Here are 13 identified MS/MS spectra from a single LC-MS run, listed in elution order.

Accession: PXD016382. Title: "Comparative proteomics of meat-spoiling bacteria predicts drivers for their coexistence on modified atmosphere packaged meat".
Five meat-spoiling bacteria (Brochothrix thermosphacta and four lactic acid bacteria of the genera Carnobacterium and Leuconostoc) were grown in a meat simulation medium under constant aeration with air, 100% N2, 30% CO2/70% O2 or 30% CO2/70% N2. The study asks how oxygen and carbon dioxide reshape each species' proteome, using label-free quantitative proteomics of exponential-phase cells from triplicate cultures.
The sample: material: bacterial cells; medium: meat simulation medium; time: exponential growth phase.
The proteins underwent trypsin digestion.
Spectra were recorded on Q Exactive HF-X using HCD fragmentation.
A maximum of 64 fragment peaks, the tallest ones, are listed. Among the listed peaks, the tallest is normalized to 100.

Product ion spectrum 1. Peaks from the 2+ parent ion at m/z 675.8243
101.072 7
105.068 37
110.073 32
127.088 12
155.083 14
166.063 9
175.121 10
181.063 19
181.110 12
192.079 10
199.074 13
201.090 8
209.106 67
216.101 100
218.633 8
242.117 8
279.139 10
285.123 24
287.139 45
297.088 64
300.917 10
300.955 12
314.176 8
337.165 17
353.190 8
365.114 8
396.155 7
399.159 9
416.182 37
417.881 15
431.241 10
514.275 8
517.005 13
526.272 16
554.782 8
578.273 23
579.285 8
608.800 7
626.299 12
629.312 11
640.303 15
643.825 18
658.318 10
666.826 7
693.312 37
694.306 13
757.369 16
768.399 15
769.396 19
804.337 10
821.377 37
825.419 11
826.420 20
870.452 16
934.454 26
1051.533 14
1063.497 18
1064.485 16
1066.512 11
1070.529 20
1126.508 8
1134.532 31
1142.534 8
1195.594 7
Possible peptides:
#1 AHQQLM[Oxidation]GGVQHE (prob. 0.90)
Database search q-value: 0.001
Fragment ions: imm(Q) 101.072 | imm(H) 110.073 | a2 181.110 | b2 209.106 | y2 285.123 | b3 337.165 | y3-NH3 396.155 | y6 626.299 | y11 2+ 640.303 | precursor-CH4SO 2+ 643.825 | precursor-H2O 2+ 666.826 | b8-H2O 821.377 | b10 1066.512 | y10 1142.534

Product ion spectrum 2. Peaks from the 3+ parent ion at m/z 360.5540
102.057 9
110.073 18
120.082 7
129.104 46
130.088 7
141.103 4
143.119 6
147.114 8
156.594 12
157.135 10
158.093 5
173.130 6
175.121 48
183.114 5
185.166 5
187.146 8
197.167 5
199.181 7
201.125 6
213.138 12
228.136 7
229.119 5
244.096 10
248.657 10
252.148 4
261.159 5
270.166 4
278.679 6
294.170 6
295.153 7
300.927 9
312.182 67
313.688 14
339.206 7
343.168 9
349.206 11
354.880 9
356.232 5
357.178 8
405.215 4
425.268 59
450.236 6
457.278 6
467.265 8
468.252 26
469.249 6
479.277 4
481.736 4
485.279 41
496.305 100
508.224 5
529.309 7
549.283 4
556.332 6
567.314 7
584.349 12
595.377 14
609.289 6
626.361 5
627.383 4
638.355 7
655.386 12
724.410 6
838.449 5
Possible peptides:
#1 KLNEVAIHR (prob. 0.99)
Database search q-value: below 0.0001
Taxon: Leuconostoc gelidum
Fragment ions: imm(E) 102.057 | imm(H) 110.073 | y2 2+ 156.594 | y1-NH3 158.093 | y1 175.121 | y3 2+ 213.138 | internal-LN 228.136 | internal-NE 244.096 | y4 2+ 248.657 | y2-H2O 294.170 | y2-NH3 295.153 | y2 312.182 | b3-NH3 339.206 | internal-NEV 343.168 | precursor-NH3 3+ 354.880 | b3 356.232 | y3 425.268 | b4-H2O 467.265 | b4-NH3 468.252 | y4-NH3 479.277 | b4 485.279 | y4 496.305 | b5 584.349 | y5 595.377 | b6-NH3 638.355 | b6 655.386

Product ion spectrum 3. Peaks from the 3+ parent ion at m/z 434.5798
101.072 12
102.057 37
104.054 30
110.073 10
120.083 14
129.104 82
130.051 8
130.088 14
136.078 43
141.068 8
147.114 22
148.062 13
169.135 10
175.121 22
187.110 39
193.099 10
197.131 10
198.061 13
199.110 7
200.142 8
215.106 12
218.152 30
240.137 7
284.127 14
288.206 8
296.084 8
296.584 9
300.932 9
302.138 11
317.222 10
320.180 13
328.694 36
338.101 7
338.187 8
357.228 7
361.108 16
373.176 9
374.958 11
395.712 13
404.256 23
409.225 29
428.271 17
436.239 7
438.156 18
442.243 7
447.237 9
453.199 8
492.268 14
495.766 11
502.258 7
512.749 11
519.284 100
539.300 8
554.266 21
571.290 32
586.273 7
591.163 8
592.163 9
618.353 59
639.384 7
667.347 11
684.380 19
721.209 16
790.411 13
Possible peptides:
#1 ANKQELVDSVAK (prob. 0.99)
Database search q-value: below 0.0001
Taxon: Leuconostoc gelidum
Fragment ions: imm(Q) 101.072 | imm(E) 102.057 | y1-H2O 129.104 | y1-NH3 130.088 | y1 147.114 | y2-H2O 200.142 | y2 218.152 | internal-VDS-H2O 284.127 | internal-VDS 302.138 | y3 317.222 | internal-DSVA 373.176 | y4 404.256 | b4 442.243 | y5-NH3 502.258 | y5 519.284 | b5-NH3 554.266 | b5 571.290 | y6 618.353 | b6-NH3 667.347 | b6 684.380

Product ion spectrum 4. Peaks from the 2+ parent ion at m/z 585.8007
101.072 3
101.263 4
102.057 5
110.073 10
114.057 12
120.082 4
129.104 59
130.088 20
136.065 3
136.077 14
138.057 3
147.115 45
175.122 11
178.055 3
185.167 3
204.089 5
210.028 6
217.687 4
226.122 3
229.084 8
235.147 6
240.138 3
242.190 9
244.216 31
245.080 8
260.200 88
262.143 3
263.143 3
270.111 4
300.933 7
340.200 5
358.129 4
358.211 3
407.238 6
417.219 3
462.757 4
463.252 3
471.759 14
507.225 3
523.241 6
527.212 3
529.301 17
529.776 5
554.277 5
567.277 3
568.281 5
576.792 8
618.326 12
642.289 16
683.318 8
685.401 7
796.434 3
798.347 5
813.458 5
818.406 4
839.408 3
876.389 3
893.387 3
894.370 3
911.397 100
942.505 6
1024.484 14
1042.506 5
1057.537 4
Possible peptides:
#1 [Acetyl]-ADEQRPGDLK (prob. 0.99)
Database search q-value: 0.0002
Fragment ions: imm(Q) 101.072 | imm(E) 102.057 | b1 114.057 | y1-H2O 129.104 | y1-NH3 130.088 | y1 147.115 | b2 229.084 | y2-H2O 242.190 | internal-DE 245.080 | y2 260.200 | internal-PGD 270.111 | b3 358.129 | y7 2+ 407.238 | y8-H2O 2+ 462.757 | y8-NH3 2+ 463.252 | y8 2+ 471.759 | y5 529.301 | precursor-H2O 2+ 576.792 | b5 642.289 | y6 685.401 | y7-NH3 796.434 | y7 813.458 | b8-H2O 893.387 | b8-NH3 894.370 | b8 911.397 | y8 942.505 | b9 1024.484 | y9 1057.537

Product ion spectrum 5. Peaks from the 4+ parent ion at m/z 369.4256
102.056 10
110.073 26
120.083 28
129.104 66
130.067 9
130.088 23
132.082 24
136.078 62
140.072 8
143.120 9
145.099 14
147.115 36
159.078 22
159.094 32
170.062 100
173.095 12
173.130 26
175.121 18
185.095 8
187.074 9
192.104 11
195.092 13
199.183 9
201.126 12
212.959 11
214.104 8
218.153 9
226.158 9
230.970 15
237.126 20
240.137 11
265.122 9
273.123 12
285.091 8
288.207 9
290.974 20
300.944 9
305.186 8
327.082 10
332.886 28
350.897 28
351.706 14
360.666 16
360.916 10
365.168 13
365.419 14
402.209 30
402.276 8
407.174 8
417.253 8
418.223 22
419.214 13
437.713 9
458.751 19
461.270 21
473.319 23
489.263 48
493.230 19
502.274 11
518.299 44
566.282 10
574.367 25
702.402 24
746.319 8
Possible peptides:
#1 WDAVEKDDHTMK (prob. 0.90)
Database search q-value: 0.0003
Fragment ions: imm(E) 102.056 | imm(H) 110.073 | y1-H2O 129.104 | y1-NH3 130.088 | y1 147.115 | imm(W) 159.094 | precursor-NH3 4+ 365.168 | precursor-NH3 4+ isotope 365.419 | y7 2+ 437.713 | y8-H2O 2+ 493.230 | y6 746.319

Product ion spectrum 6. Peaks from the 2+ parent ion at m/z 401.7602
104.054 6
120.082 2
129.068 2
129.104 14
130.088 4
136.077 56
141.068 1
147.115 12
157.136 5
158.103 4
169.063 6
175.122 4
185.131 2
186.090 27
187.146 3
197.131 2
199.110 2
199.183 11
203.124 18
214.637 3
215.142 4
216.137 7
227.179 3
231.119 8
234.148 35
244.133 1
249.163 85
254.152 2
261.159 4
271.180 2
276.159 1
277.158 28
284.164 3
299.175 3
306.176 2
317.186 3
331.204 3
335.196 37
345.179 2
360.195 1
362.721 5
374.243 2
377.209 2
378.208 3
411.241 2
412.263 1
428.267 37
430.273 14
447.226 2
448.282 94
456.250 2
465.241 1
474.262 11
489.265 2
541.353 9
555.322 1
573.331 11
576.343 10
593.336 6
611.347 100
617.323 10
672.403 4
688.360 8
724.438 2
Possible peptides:
#1 LLTAVASK (prob. 0.85)
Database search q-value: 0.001
Taxon: Brochothrix thermosphacta
Fragment ions: y1-NH3 130.088 | y1 147.115 | a2 199.183 | y2-H2O 216.137 | b2 227.179 | y2 234.148 | y6 576.343 | y7-NH3 672.403

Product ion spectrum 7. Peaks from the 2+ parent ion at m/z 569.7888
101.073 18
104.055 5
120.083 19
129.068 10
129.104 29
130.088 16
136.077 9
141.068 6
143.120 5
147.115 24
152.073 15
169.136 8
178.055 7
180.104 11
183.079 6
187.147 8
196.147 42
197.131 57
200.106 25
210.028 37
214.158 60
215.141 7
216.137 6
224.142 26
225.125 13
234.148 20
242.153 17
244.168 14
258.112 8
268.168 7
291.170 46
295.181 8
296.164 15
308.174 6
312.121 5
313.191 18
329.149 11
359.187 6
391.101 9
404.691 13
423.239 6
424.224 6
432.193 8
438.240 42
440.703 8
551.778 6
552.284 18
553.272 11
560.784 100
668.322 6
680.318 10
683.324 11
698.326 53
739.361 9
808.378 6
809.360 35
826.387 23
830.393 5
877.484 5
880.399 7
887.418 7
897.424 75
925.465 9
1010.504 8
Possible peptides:
#1 QLAQEMFGSK (prob. 0.99)
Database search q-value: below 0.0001
Fragment ions: a1 101.073 | imm(M) 104.055 | imm(F) 120.083 | y1-H2O 129.104 | y1-NH3 130.088 | y1 147.115 | internal-AQ 200.106 | a2 214.158 | y2-H2O 216.137 | b2-H2O 224.142 | b2-NH3 225.125 | y2 234.148 | b2 242.153 | internal-QE 258.112 | y3 291.170 | b3-H2O 295.181 | b3-NH3 296.164 | b3 313.191 | internal-AQE 329.149 | y7-H2O 2+ 404.691 | b4-H2O 423.239 | b4-NH3 424.224 | y4 438.240 | y8-NH3 2+ 440.703 | b5-H2O 552.284 | b5-NH3 553.272 | precursor-H2O 2+ 560.784 | y6-H2O 680.318 | b6-H2O 683.324 | y6 698.326 | y7-H2O 808.378 | y7-NH3 809.360 | y7 826.387 | b7-H2O 830.393 | y8-NH3 880.399 | b8-H2O 887.418 | y8 897.424 | y9 1010.504

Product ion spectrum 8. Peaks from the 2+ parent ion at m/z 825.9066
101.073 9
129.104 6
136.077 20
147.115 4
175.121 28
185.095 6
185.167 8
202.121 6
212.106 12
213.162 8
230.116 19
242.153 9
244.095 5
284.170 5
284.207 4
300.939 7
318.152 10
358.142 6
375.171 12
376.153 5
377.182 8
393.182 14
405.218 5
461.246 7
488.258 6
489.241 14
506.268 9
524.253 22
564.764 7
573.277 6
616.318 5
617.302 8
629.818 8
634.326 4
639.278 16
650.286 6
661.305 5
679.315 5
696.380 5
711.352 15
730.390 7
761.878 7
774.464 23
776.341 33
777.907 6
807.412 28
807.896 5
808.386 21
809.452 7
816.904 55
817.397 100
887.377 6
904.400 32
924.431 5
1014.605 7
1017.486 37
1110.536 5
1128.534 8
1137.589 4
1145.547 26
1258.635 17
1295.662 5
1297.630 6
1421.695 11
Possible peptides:
#1 QTYLQLQHDFSDR (prob. 0.99)
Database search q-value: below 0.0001
Fragment ions: a1 101.073 | imm(Y) 136.077 | y1 175.121 | a2 202.121 | b2-H2O 212.106 | b2 230.116 | internal-LQ 242.153 | b3-H2O 375.171 | b3-NH3 376.153 | y3 377.182 | b3 393.182 | internal-YLQ 405.218 | b4-H2O 488.258 | b4-NH3 489.241 | b4 506.268 | y4 524.253 | y9-NH3 2+ 564.764 | y9 2+ 573.277 | b5-H2O 616.318 | b5-NH3 617.302 | y10 2+ 629.818 | b5 634.326 | y5 639.278 | y11 2+ 711.352 | b6-NH3 730.390 | y12 2+ 761.878 | y6 776.341 | precursor-H2O 2+ 816.904 | precursor-NH3 2+ 817.397 | y7-NH3 887.377 | y7 904.400 | y8 1017.486 | b9-NH3 1110.536 | y9 1145.547 | y10 1258.635 | y11 1421.695

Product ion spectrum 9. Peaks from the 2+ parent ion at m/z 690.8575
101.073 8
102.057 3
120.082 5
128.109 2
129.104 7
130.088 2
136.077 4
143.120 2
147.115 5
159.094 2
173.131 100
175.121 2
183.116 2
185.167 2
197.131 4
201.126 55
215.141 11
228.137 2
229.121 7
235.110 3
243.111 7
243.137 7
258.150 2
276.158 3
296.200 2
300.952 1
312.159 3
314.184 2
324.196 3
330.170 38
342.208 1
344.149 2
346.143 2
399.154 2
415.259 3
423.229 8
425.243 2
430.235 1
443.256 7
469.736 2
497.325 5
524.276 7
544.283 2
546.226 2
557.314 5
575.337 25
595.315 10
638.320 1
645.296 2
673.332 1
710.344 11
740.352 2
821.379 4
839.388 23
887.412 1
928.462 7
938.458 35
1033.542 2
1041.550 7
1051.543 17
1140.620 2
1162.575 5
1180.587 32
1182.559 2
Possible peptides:
#1 TVEIVEDATFEK (prob. 0.99)
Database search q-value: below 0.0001
Taxon: Leuconostoc gelidum
Fragment ions: imm(E) 102.057 | imm(F) 120.082 | y1-H2O 129.104 | y1-NH3 130.088 | y1 147.115 | a2 173.131 | b2-H2O 183.116 | b2 201.126 | internal-EI-CO 215.141 | internal-VE 229.121 | internal-EI 243.137 | y2-H2O 258.150 | y2 276.158 | b3-H2O 312.159 | internal-VEI-H2O 324.196 | b3 330.170 | internal-VEI 342.208 | internal-VED 344.149 | a4 415.259 | y3 423.229 | b4-H2O 425.243 | b4 443.256 | y8 2+ 469.736 | y4 524.276 | y5 595.315 | y6 710.344 | y7-H2O 821.379 | y7 839.388 | y8 938.458 | y9-H2O 1033.542 | y9 1051.543 | y10-H2O 1162.575 | y10 1180.587

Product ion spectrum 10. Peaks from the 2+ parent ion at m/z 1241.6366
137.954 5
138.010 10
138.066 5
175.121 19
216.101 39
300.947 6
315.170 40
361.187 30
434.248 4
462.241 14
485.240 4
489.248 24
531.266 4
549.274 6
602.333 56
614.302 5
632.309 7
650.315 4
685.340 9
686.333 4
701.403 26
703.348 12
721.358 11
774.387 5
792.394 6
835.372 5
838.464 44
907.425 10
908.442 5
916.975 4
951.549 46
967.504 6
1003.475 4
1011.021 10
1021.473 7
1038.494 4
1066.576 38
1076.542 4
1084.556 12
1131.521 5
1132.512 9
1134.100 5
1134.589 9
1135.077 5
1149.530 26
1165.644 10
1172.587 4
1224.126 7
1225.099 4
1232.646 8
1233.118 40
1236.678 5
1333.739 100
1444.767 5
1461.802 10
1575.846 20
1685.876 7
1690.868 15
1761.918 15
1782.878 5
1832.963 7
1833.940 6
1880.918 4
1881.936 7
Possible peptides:
#1 SQVFSTAADNQPAVDIHVLQGER (prob. 0.99)
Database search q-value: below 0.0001
Fragment ions: y1 175.121 | b2 216.101 | b3 315.170 | y3 361.187 | a4 434.248 | b4 462.241 | y4 489.248 | b5-H2O 531.266 | b5 549.274 | y5 602.333 | b6-H2O 632.309 | b6 650.315 | y6 701.403 | b7-H2O 703.348 | b7 721.358 | b8-H2O 774.387 | b8 792.394 | y7 838.464 | b9 907.425 | y17 2+ 916.975 | y8 951.549 | y18 2+ 967.504 | y19 2+ 1011.021 | b10 1021.473 | y9 1066.576 | y20 2+ 1084.556 | b11-H2O 1131.521 | b11-NH3 1132.512 | y21 2+ 1134.100 | b11 1149.530 | y10 1165.644 | precursor-NH3 2+ 1233.118 | y11 1236.678 | y12 1333.739 | y13-NH3 1444.767 | y13 1461.802 | y14 1575.846 | y15 1690.868 | y16 1761.918 | y17 1832.963 | b18 1880.918 | b18 isotope 1881.936

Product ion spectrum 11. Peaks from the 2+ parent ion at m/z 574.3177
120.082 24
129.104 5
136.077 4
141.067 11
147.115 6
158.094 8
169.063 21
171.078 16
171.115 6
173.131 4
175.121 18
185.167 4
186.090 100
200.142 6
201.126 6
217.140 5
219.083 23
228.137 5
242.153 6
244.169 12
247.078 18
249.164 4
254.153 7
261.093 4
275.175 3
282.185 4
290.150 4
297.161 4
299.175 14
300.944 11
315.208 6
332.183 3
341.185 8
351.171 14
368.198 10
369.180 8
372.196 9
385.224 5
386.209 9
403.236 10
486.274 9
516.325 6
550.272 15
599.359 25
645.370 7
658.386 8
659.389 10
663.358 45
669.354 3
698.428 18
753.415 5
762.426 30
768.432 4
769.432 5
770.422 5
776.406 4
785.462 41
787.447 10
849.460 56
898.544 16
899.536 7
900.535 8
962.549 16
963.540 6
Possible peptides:
#1 ANLSVLM[Oxidation]LDR (prob. 0.99)
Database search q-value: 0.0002
Fragment ions: a2 158.094 | b2-NH3 169.063 | internal-LS-CO 173.131 | y1 175.121 | b2 186.090 | internal-NL-CO 200.142 | internal-LS 201.126 | internal-NL 228.137 | y2 290.150 | b3 299.175 | y5 2+ 332.183 | b4-H2O 368.198 | b4-NH3 369.180 | y3-H2O 385.224 | b4 386.209 | y3 403.236 | y4-CH4SO 486.274 | y4 550.272 | y5-CH4SO 599.359 | y5 663.358 | y6-CH4SO 698.428 | y6 762.426 | y7-CH4SO 785.462 | y7 849.460 | y8-CH4SO 898.544 | y8 962.549

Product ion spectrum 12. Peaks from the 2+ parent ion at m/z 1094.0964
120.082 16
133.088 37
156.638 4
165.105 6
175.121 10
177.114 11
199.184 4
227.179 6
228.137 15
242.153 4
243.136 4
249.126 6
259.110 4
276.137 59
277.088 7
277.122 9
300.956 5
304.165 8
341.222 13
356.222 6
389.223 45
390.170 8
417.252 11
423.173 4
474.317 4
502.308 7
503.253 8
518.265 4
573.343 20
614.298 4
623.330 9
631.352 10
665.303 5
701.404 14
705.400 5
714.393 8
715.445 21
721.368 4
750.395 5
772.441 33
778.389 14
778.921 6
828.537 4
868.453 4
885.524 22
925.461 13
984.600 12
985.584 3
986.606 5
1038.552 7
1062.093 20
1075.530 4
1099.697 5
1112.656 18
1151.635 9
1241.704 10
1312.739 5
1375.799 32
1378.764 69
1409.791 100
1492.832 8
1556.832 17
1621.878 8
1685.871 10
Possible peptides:
#1 FQLLEM[Oxidation]PAEQVIAQGVIER (prob. 0.99)
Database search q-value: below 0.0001
Fragment ions: imm(F) 120.082 | y1 175.121 | internal-LL-CO 199.184 | internal-LL 227.179 | internal-QV 228.137 | internal-QL 242.153 | internal-LE 243.136 | b2-NH3 259.110 | b2 276.137 | internal-EM[Oxidation] 277.088 | y2 304.165 | internal-QVI 341.222 | internal-LLE 356.222 | b3 389.223 | y3 417.252 | b4 502.308 | y5 573.343 | b5 631.352 | y6 701.404 | y13 2+ 705.400 | b6-CH4SO 714.393 | a6 750.395 | y7 772.441 | b6 778.389 | y14 2+ 778.921 | y8 885.524 | y9 984.600 | precursor-CH4SO 2+ 1062.093 | b9 1075.530 | y10 1112.656 | y11 1241.704 | y12 1312.739 | y13 1409.791 | y14-CH4SO 1492.832 | y14 1556.832 | y15-CH4SO 1621.878 | y15 1685.871

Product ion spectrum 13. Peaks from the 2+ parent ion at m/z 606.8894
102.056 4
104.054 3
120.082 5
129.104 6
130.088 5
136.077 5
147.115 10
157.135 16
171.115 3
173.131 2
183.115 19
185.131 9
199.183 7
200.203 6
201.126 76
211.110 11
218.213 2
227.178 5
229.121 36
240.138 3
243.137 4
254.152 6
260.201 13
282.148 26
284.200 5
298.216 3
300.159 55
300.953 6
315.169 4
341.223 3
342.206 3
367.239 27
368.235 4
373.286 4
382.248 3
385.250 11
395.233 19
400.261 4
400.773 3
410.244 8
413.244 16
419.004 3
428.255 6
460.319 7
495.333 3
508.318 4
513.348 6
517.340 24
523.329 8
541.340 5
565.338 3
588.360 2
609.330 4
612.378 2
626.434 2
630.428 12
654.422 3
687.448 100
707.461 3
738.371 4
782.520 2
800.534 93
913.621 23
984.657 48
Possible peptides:
#1 EVAILGLGSILK (prob. 0.99)
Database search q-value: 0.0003
Fragment ions: a1 102.056 | y1-H2O 129.104 | y1-NH3 130.088 | y1 147.115 | internal-AI-CO 157.135 | internal-VA 171.115 | internal-AI 185.131 | internal-IL-CO 199.183 | a2 201.126 | b2-H2O 211.110 | internal-IL 227.178 | b2 229.121 | y2 260.201 | b3-H2O 282.148 | internal-VAI 284.200 | internal-AIL 298.216 | b3 300.159 | internal-GLGS 315.169 | internal-LGLG 341.223 | y3 373.286 | a4 385.250 | b4-H2O 395.233 | y8 2+ 400.773 | b4 413.244 | y4 460.319 | b5-H2O 508.318 | y5 517.340 | b6-H2O 565.338 | y6 630.428 | y7 687.448 | y8-H2O 782.520 | y8 800.534 | y9 913.621 | y10 984.657